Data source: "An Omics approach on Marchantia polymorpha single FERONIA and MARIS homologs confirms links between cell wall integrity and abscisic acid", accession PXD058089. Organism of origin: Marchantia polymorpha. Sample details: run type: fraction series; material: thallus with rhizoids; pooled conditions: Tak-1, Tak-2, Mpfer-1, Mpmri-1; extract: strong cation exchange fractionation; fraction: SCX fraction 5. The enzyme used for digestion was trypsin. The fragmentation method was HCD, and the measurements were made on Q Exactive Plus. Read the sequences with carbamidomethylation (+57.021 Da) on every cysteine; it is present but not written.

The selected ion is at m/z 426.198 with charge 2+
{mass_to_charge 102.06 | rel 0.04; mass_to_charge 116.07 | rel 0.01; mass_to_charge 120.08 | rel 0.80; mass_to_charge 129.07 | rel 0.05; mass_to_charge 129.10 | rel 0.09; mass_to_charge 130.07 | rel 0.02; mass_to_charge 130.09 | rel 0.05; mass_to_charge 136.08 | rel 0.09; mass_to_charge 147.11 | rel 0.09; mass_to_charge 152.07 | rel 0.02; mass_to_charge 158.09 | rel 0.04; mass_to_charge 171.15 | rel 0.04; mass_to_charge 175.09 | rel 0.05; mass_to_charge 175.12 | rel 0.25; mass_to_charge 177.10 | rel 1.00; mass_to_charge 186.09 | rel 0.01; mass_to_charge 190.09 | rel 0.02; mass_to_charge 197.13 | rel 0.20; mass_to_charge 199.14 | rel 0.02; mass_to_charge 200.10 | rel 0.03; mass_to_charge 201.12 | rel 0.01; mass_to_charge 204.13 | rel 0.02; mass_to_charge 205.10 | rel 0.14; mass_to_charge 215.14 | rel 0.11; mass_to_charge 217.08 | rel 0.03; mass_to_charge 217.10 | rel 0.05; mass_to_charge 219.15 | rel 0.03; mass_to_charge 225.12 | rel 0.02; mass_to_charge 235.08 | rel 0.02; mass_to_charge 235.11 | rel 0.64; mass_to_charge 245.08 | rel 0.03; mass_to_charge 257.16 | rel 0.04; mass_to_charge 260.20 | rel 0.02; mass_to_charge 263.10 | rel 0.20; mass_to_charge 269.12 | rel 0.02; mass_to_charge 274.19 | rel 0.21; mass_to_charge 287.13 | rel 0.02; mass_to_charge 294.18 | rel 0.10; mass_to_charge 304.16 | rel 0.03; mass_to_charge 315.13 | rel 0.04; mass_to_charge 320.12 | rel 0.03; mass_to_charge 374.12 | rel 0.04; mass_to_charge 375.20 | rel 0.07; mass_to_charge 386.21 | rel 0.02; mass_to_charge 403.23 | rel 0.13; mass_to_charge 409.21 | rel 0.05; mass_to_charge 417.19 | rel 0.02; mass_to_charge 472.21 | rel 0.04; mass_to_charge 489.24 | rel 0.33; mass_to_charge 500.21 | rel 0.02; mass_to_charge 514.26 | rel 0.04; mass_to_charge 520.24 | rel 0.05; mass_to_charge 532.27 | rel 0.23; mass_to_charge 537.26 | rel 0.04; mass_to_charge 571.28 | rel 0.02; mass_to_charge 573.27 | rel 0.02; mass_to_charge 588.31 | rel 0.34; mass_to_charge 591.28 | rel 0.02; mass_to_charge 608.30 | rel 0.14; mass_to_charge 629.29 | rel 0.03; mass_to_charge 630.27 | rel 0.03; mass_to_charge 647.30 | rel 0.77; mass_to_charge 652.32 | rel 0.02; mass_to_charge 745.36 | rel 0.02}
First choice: GFDEEVR
Est. probability: 99%
PTMs: none
Cleavages seen: 5 of 6
Observed mass: 850.381 Da
Order not shown by the fragments: G1-F2
Peak labels: immonium E at 102.06, immonium F at 120.08, y1-NH3+ at 158.09, y1+ at 175.12, a2+ at 177.10, b2+ at 205.10, int(DE-CO) at 217.08, int(FD-CO) at 235.11, int(DE) at 245.08, y2-NH3+ at 257.16, int(FD) at 263.10, y2+ at 274.19, b3+ at 320.12, int(DEE) at 374.12, y3-NH3+ at 386.21, y3+ at 403.23, precursor-H2O++ at 417.19, y4-H2O+ at 514.26, y4+ at 532.27, y5-H2O+ at 629.29, y5-NH3+ at 630.27, y5+ at 647.30